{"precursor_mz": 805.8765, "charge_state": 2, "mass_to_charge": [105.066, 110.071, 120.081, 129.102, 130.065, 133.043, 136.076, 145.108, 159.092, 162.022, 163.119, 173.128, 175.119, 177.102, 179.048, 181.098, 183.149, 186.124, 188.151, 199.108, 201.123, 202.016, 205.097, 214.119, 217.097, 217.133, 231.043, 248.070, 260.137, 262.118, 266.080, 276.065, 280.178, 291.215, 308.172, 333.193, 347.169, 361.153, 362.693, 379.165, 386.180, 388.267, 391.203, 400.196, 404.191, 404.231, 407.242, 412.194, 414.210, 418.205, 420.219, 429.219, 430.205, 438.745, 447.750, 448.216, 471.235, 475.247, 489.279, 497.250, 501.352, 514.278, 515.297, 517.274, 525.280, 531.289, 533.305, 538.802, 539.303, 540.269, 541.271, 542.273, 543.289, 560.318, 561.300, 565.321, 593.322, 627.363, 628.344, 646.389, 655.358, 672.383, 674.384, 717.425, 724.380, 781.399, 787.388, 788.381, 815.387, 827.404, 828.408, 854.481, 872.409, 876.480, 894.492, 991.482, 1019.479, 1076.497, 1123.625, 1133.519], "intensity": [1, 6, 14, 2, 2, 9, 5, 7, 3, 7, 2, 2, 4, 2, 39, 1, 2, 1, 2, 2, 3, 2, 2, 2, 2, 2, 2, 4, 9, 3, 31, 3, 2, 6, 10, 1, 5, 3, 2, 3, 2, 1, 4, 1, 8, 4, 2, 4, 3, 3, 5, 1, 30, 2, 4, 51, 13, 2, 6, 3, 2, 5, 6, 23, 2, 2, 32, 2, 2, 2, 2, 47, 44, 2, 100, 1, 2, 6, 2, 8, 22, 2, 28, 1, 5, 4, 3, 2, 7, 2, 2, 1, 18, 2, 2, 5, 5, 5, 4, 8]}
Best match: [iTRAQ4plex]-YYALC[Carbamidomethyl]GFGGVLSC[Carbamidomethyl]
Estimated probability: 99%
Modifications: an iTRAQ 4-plex tag on the N-terminus, carbamidomethylation on C5 and carbamidomethylation on C13
Monoisotopic mass: 1609.7391 Da
Precursor error: -0.4 ppm
Share of listed intensity explained: 35%
Protein match: Solute carrier family 25 member 3 (Slc25a3, Q8VEM8)
Taxon: Mus musculus
Observed mass: 1609.738 Da
Peaks accounted for: {"y1+": 179.048, "y2+": 266.080, "y3+": 379.165, "b1+": 308.172, "b2+": 471.235, "b3+": 542.273, "b4+": 655.358, "b5+": 815.387, "b6+": 872.409, "b7+": 1019.479, "b8+": 1076.497, "b9+": 1133.519, "y2-H2O+": 248.070, "y3-H2O+": 361.153, "a1+": 280.178, "a3+": 514.278, "a4+": 627.363, "a5+": 787.388, "a7+": 991.482, "int GGV": 214.119, "int GFG": 262.118, "imm F": 120.081, "imm C(cam)": 133.043, "imm Y": 136.076, "intact tag": 145.108}

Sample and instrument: The origin of the sample is Mus musculus. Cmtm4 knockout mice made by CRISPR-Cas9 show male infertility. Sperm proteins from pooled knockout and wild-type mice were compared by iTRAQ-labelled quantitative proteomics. Digestion of the proteins employed trypsin. Spectra were acquired on Q Exactive.